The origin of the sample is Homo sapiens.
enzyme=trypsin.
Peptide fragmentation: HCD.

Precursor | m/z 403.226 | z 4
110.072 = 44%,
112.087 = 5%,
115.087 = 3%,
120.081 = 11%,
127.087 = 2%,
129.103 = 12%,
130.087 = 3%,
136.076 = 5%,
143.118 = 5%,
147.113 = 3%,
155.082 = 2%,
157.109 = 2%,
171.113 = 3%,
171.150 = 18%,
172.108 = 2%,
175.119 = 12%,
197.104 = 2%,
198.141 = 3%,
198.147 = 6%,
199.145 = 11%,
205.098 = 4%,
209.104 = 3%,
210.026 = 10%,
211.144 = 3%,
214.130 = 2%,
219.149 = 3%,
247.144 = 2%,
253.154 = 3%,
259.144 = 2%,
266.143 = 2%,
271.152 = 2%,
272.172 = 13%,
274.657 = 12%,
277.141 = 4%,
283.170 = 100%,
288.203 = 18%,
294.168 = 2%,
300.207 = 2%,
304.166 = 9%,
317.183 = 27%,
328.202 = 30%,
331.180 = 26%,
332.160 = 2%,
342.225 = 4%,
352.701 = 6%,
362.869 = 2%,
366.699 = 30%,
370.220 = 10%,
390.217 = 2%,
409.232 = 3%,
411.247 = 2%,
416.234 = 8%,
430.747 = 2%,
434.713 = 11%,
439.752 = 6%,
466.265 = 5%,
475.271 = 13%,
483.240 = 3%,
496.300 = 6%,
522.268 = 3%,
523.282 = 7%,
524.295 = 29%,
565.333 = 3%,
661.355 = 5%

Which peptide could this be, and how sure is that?
* GRGVPGHAVVDHRPR - 99%

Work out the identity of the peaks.
| m/z | ion |
|---|---|
| 175.119 | y1 |
| 272.172 | y2 |
| 565.333 | y4 |
| 283.170 | y4 2+ |
| 390.217 | y6 2+ |
| 439.752 | y7 2+ |
| 475.271 | y8 2+ |
| 317.183 | y8 3+ |
| 362.869 | y9 3+ |
| 214.130 | b2 |
| 271.152 | b3 |
| 370.220 | b4 |
| 524.295 | b6 |
| 661.355 | b7 |
| 331.180 | b7 2+ |
| 366.699 | b8 2+ |
| 416.234 | b9 2+ |
| 523.282 | b11 2+ |
| 157.109 | y1-H2O |
| 411.247 | y3-NH3 |
| 274.657 | y4-NH3 2+ |
| 430.747 | y7-H2O 2+ |
| 197.104 | b2-NH3 |
| 342.225 | a4 |
| 496.300 | a6 |
| 127.087 | int PG-CO |
| 143.118 | int AV-CO |
| 155.082 | int PG |
| 171.113 | int AV |
| 171.150 | int VV-CO |
| 199.145 | int VV |
| 209.104 | int HA |
| 294.168 | int HR |
| 110.072 | imm(H) |
| 112.087 | imm(R-NH3) |

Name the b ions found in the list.
b2, b3, b4, b6, b7, b8, b9 and b11.

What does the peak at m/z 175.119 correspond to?
m/z 175.119 represents y1, namely the last residue (R), charge 1+.

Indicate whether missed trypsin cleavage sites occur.
missed=1; after R2.

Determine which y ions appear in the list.
y1, y2, y4, y6, y7, y8 and y9.